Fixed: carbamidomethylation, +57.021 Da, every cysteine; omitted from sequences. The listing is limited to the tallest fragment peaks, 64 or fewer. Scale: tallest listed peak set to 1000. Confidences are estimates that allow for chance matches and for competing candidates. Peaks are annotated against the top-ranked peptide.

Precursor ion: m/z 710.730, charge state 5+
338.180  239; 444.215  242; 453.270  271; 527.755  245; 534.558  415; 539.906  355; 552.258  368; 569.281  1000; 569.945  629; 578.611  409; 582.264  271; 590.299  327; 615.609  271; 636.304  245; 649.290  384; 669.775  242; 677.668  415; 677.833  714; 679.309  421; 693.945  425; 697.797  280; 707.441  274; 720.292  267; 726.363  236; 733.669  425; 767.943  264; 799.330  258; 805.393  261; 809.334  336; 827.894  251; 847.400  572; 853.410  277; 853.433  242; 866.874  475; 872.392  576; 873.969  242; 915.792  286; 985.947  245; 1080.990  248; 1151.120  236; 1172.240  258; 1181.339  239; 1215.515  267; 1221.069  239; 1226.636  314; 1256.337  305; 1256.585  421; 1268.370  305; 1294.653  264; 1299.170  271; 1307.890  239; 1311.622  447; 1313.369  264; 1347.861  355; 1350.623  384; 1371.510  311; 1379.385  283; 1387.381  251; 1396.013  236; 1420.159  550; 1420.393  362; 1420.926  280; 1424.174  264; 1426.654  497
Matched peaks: no ion series assigned
Best candidate: unknown
Precursor neutral mass: 3548.614 Da

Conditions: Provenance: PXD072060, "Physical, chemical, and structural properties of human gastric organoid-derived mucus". Organisms in this study: Homo sapiens and Sus scrofa domesticus. The study tests whether human gastric organoids grown as monolayers at the air-liquid interface produce mucus (bioengineered gastric mucus) resembling native gastric mucus. Proteomics compares bioengineered mucus with native gastric mucus samples and a porcine gastric mucus/mucin sample. The sample: material: bioengineered gastric mucus (organoid air-liquid interface monolayer); strain: gastric organoid. Proteins were subjected to digestion with trypsin. Run on Bruker Daltonics timsTOF series.